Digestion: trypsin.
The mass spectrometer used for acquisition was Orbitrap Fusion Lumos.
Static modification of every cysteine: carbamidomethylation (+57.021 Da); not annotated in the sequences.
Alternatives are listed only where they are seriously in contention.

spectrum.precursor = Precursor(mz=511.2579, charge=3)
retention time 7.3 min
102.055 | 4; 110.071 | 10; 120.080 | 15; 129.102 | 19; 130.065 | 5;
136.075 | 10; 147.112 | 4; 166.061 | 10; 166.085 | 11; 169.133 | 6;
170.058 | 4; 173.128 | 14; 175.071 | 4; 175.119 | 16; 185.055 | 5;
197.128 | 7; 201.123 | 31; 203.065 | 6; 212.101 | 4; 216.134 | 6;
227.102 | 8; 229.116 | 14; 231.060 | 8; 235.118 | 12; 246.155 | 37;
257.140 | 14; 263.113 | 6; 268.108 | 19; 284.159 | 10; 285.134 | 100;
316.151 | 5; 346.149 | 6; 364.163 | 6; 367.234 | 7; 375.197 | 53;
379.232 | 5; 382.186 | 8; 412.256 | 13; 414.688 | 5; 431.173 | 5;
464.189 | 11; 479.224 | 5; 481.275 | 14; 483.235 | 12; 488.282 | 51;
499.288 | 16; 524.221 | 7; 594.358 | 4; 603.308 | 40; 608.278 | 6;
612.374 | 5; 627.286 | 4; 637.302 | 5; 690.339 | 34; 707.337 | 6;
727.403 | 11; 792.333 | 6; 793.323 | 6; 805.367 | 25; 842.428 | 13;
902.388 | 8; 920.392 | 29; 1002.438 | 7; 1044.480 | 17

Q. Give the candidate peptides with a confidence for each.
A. KSPVSLDDSDIEAR
Reliability: very high, 99%

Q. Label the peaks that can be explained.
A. 175.119 y1 | 246.155 y2 | 375.197 y3 | 488.282 y4 | 603.308 y5 | 690.339 y6 | 805.367 y7 | 920.392 y8 | 216.134 b2 | 412.256 b4 | 499.288 b5 | 612.374 b6 | 727.403 b7 | 842.428 b8 | 1044.480 b10 | 902.388 y8-H2O | 481.275 b5-H2O | 594.358 b6-H2O | 169.133 internal-PV-CO | 173.128 internal-SL-CO | 175.071 internal-DS-CO | 185.055 internal-DS-H2O | 197.128 internal-PV | 201.123 internal-SL | 203.065 internal-DS | 229.116 internal-LD | 231.060 internal-DD | 284.159 internal-SPV | 316.151 internal-SLD | 102.055 Imm-E

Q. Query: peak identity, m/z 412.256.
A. The peak at m/z 412.256 comes from b4, that is, the first 4 residues (KSPV), charge 1+.